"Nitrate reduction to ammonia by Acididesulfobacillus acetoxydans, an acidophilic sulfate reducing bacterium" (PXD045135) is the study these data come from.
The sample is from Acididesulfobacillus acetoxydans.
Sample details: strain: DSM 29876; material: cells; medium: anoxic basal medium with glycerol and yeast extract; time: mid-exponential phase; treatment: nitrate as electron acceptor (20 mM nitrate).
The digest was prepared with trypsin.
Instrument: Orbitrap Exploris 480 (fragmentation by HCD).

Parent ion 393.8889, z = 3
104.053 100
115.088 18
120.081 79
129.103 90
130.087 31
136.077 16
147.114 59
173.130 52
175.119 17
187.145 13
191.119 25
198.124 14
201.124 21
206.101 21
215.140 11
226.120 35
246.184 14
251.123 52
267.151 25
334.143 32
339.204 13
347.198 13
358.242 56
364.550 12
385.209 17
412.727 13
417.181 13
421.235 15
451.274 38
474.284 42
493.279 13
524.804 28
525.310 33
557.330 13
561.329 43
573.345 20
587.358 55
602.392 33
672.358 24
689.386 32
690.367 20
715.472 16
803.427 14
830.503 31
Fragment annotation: {"147.11": "y1", "246.18": "y2", "602.39": "y5", "715.47": "y6", "358.24": "y6++", "830.50": "y7", "451.27": "y8++", "524.80": "y9++", "129.10": "y1-H2O", "130.09": "y1-NH3", "251.12": "a2", "334.14": "internal FAD", "104.05": "immonium M", "120.08": "immonium F", "525.31": "y9++ iso1"}
Call: MFADLKDIVK 0.99
Mass error: +6.7 ppm
Share of listed intensity explained: 52%
Backbone bonds with an ion: 7 of 9
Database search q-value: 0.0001
Measured neutral mass: 1178.645 Da
Order taken from the database: K6-I8